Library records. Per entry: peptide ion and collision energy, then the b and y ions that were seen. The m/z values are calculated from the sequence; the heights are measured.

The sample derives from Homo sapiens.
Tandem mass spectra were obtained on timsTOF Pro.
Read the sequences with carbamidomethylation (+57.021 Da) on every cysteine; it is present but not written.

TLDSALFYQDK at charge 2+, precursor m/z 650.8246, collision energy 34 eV
390.198=392 y3
553.262=381 y4
700.330=999 y5
748.388=320 b7
813.414=155 y6
884.451=326 y7
971.483=342 y8
1086.510=513 y9
1154.536=121 b10

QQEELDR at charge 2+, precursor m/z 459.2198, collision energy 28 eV
290.146=999 y2
403.230=343 y3
532.273=707 y4
661.315=510 y5
743.321=554 b6
789.374=452 y6

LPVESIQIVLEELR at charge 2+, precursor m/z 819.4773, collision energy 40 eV
310.213=483 b3
417.246=999 y3
439.255=854 b4
526.287=910 b5
546.288=524 y4
639.371=862 b6
659.372=370 y5
758.441=467 y6
767.430=870 b7
871.525=886 y7
880.514=169 b8
999.583=669 y8
1328.742=548 y11

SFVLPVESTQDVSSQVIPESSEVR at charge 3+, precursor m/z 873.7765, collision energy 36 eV
334.176=372 b3
447.260=720 b4
659.336=999 y12++
803.389=490 y7
859.456=823 b8
916.473=260 y8
1015.542=269 y9
1203.589=343 b11
1703.849=720 b16

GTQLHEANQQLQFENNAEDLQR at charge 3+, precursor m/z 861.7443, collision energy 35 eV
303.178=466 y2
400.219=477 b4
490.233=876 b9++
531.289=954 y4
537.278=258 b5
554.263=988 b10++
610.805=342 b11++
618.286=471 y10++
660.331=701 y5
666.321=399 b6
674.834=853 b12++
731.368=399 y6
737.358=573 b7
748.368=842 b13++
802.887=567 y13++
845.411=348 y7
851.401=174 b8
959.454=432 y8
959.456=999 y16++
962.451=595 b17++
979.459=247 b9
1026.972=544 b18++
1084.486=528 b19++
1088.497=511 y9
1107.518=342 b10
1141.028=410 b20++
1220.602=112 b11
1235.565=758 y10
1348.660=517 b12
1363.624=258 y11
1476.708=213 y12

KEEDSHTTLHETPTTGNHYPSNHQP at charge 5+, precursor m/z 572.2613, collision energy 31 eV
381.188=797 y3
387.187=979 b3
679.316=696 y6
704.821=525 b12++
726.305=939 b6
840.374=999 y15++
882.905=989 b16++
928.401=706 b8
939.927=928 b17++
1041.485=656 b9

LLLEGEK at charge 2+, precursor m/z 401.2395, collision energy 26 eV
276.155=439 y2
333.177=589 y3
340.259=595 b3
462.219=808 y4
575.304=999 y5
688.388=508 y6

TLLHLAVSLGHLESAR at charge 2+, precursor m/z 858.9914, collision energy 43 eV
465.282=379 b4
578.366=302 b5
649.403=707 b6
712.374=312 y6
748.472=522 b7
769.395=999 y7
835.504=348 b8
948.588=215 b9
969.511=400 y9
1068.580=348 y10
1139.617=302 y11
1252.701=343 y12

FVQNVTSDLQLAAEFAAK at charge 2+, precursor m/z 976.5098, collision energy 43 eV
289.187=651 y3
375.203=953 b3
436.255=953 y4
489.246=999 b4
565.298=715 y5
588.314=798 b5
689.362=651 b6
707.372=440 y7
776.394=678 b7
820.456=697 y8
891.421=724 b8
948.515=486 y9
1176.626=257 y11
1263.658=578 y12
1364.706=394 y13
1463.774=715 y14

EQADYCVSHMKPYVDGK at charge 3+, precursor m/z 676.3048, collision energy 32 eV
258.108=529 b2
403.724=565 y7++
418.230=491 y4
537.774=587 y9++
581.290=539 y10++
581.293=639 y5
678.346=613 y6
710.839=455 y12++
792.371=999 y13++
806.441=428 y7
849.884=608 y14++
885.403=587 y15++
937.481=296 y8
940.901=555 b16++
1074.540=174 y9
1161.572=196 y10
1260.641=444 y11

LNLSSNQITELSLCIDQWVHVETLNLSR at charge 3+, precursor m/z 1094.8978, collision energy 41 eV
428.250=694 b4
515.282=843 b5
584.328=751 y10++
629.325=489 b6
703.410=496 y6
757.384=248 b7
870.468=496 b8
971.516=581 b9
1035.526=390 y17++
1100.558=220 b10
1156.589=482 y19++
1207.113=999 y20++
1413.758=546 b13
1428.221=453 y24++

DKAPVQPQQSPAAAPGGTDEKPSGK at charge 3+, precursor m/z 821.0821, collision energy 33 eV
511.287=594 b5
516.314=406 y5
536.767=816 y11++
588.804=599 b11++
624.323=509 b12++
639.346=999 b6
645.357=114 y6
659.841=440 b13++
691.849=544 y15++
695.360=939 b14++
851.431=445 b18++
908.945=371 b19++
911.950=495 y19++
918.453=213 y9
975.474=326 y10
992.516=237 b9
1072.527=475 y11
1074.040=440 y22++
1079.548=406 b10
1143.564=173 y12
1214.601=282 y13
1247.638=307 b12
1318.675=218 b13
1382.691=302 y15
1389.712=208 b14

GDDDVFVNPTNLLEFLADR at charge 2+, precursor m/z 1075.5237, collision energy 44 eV
403.110=555 b4
474.267=584 y4
502.178=259 b5
621.336=614 y5
649.246=533 b6
748.315=311 b7
750.378=562 y6
862.358=644 b8
863.462=621 y7
959.411=503 b9
1060.458=133 b10
1288.690=392 y11
1400.669=259 b13
1402.733=185 y12
1501.801=999 y13
1648.869=511 y14